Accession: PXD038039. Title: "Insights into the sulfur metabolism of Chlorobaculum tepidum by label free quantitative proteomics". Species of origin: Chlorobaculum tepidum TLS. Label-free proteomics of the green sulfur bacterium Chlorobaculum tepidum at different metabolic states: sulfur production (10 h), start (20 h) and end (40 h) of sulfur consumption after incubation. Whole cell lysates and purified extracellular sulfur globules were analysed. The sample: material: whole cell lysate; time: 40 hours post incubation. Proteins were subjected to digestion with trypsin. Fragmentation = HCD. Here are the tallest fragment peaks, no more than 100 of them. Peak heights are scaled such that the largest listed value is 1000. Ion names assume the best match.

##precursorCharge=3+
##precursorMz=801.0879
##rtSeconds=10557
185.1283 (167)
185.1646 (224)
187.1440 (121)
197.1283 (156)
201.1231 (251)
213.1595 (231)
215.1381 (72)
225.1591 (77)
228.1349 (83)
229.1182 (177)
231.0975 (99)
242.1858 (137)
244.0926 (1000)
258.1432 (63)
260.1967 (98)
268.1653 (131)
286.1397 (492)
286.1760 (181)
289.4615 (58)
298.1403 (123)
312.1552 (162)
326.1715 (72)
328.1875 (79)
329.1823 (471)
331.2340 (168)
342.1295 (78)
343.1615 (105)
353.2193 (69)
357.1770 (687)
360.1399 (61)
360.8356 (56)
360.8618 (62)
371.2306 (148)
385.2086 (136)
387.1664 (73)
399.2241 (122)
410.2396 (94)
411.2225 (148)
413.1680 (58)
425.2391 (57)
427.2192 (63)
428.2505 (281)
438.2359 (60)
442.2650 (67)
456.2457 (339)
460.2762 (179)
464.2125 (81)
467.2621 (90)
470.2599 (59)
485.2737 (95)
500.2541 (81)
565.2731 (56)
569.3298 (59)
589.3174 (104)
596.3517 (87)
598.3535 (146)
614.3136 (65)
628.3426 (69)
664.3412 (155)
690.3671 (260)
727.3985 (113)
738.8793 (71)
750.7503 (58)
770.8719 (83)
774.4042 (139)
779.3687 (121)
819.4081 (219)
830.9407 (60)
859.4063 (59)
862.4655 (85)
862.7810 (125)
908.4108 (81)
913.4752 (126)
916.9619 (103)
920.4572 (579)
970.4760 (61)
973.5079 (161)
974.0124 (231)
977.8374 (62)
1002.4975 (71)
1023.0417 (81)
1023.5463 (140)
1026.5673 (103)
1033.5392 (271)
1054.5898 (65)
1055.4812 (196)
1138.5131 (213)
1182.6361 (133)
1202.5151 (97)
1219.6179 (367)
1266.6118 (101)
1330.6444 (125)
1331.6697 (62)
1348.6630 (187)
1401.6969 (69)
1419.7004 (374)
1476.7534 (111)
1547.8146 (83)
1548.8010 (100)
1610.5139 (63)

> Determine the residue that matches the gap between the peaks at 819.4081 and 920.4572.
That is a gap of 101.0491, so it matches threonine (T) (residue mass 101.0477).

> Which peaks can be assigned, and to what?
| m/z | ion |
|---|---|
| 260.1967 | y2 |
| 331.2340 | y3 |
| 460.2762 | y4 |
| 589.3174 | y5 |
| 690.3671 | y6 |
| 819.4081 | y7 |
| 920.4572 | y8 |
| 1033.5392 | y9 |
| 1219.6179 | y10 |
| 1348.6630 | y11 |
| 1419.7004 | y12 |
| 774.4042 | y13(2+) |
| 830.9407 | y14(2+) |
| 916.9619 | y16(2+) |
| 973.5079 | y17(2+) |
| 1023.0417 | y18(2+) |
| 244.0926 | b3 |
| 357.1770 | b4 |
| 456.2457 | b5 |
| 569.3298 | b6 |
| 1182.6361 | b12 |
| 242.1858 | y2-H2O |
| 442.2650 | y4-H2O |
| 1330.6444 | y11-H2O |
| 1401.6969 | y12-H2O |
| 438.2359 | b5-H2O |
| 329.1823 | a4 |
| 428.2505 | a5 |
| 185.1283 | int(AL) |
| 185.1646 | int(LV-CO) |
| 187.1440 | int(LT-CO) |
| 197.1283 | int(LT-H2O) |
| 201.1231 | int(DL-CO) |
| 213.1595 | int(LV) |
| 215.1381 | int(LT) |
| 229.1182 | int(DL) |
| 231.0975 | int(TE) |
| 286.1397 | int(IGD) |
| 328.1875 | int(DLV) |
| 342.1295 | int(ETE-H2O) |
| 360.1399 | int(ETE) |
| 385.2086 | int(VIGD) |
| 387.1664 | int(AEW) |
| 399.2241 | int(ADLV) |
| 500.2541 | int(AEWL) |
| 974.0124 | y17(2+) isotope |
| 1023.5463 | y18(2+) isotope |

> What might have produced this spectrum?
* GADLVIGDIKAEWLTETEEALK: 99%

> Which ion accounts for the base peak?
It is b3 at m/z 244.0926: the first 3 residues (GAD), charge 1+.

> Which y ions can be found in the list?
y2, y3, y4, y5, y6, y7, y8, y9, y10, y11, y12, y13, y14, y16, y17 and y18.

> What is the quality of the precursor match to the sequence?
The m/z calculates to 801.0881, so the error is -0.2 ppm.

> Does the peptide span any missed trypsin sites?
The chain stayed uncut after K10, which makes 1.